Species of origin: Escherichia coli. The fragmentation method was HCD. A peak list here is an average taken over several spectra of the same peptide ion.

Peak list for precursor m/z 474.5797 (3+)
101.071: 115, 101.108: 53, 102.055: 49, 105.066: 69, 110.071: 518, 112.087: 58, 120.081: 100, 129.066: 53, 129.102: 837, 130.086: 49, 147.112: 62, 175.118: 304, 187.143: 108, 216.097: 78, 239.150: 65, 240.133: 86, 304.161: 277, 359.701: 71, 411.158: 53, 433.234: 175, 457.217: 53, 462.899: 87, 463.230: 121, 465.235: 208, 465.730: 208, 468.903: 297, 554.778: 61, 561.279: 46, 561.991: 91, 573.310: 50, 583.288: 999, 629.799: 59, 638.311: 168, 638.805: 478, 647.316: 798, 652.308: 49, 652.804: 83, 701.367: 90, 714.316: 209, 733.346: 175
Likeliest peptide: KQGNEFGATTGRR
How sure: 99%
PTMs: none
Molecular formula: C58H96N22O20
Calculated monoisotopic mass: 1420.7171 Da
Share of listed intensity explained: 54%
Residues the ladder does not order: N4-E5, G7-R12
Peak annotations: 101.071 -> imm. Q, 101.108 -> a1, 102.055 -> imm. E, 112.087 -> imm. R-17, 120.081 -> b2-18(2+), 129.066 -> internal-GA, 175.118 -> y1, 239.150 -> b2-18, 240.133 -> b2-17, 359.701 -> y7(2+), 433.234 -> y8(2+), 468.903 -> precursor-17(3+), 554.778 -> y10(2+), 573.310 -> y5-17, 583.288 -> y11(2+), 638.311 -> y12-18(2+), 638.805 -> y12-17(2+), 647.316 -> y12(2+), 701.367 -> y7-17